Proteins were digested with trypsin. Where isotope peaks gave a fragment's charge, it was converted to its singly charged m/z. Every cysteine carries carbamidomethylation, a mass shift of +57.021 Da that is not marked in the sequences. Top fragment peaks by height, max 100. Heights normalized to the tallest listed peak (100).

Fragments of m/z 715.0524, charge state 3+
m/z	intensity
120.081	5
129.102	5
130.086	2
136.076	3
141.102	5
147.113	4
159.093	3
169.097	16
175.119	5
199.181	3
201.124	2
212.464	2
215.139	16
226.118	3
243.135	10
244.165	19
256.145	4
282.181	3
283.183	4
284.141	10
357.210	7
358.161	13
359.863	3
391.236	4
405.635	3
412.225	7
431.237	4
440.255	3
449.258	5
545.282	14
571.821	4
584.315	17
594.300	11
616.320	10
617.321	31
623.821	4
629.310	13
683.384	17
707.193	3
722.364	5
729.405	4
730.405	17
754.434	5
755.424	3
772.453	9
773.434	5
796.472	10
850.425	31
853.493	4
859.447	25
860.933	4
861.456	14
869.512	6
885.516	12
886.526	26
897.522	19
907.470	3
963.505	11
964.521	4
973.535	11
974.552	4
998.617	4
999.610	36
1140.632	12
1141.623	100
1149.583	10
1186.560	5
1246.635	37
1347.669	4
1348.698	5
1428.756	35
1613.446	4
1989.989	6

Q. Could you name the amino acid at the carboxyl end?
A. Arginine, i.e. R.

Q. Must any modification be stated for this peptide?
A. No, there is none to report.

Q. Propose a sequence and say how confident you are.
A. REAINVITPWIQQYQQR
Estimated confidence: 99%

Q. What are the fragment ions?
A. 1246.64 [y9], 850.43 [y6], 897.52 [b8], 683.38 [b6], 584.32 [b5], 963.51 [y7], 594.30 [y4], 1149.58 [y8], 796.47 [b7], 175.12 [y1], 449.26 [b8^2], 722.36 [y5], 431.24 [y3], 1347.67 [y10], 623.82 [y9^2], 136.08 [Y immonium], 440.26 [b8-18^2], 159.09 [W immonium]

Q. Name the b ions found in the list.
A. b5, b6, b7 and b8.